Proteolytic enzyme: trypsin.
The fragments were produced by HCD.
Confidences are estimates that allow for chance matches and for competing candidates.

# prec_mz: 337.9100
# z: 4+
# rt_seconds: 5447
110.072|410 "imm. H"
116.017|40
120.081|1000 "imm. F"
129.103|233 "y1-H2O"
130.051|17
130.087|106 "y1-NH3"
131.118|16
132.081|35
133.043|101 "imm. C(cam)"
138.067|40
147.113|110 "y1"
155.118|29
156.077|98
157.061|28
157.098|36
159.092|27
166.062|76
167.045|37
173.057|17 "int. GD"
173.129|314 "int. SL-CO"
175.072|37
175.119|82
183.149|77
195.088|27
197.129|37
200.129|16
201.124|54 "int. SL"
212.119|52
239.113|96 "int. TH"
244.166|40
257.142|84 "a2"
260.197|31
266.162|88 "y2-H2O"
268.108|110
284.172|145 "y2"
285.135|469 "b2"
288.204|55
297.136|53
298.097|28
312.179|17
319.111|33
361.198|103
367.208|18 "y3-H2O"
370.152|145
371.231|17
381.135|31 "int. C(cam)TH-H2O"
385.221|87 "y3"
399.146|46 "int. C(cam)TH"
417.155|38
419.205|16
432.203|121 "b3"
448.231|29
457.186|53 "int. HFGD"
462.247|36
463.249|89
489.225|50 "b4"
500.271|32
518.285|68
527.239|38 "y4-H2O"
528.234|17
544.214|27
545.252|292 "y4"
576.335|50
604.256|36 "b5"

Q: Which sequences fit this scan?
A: FHFGDSLC(cam)THK
Probability: 0.99

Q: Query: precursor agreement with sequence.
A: Referenced to the computed m/z of 337.9080, the error is +5.8 ppm.

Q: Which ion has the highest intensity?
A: m/z 120.081 corresponds to imm. F, i.e. the immonium ion of phenylalanine.

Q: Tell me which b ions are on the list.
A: b2, b3, b4 and b5.

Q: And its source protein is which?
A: Mitochondrial-processing peptidase subunit beta (PMPCB, O75439), residues 258 to 268.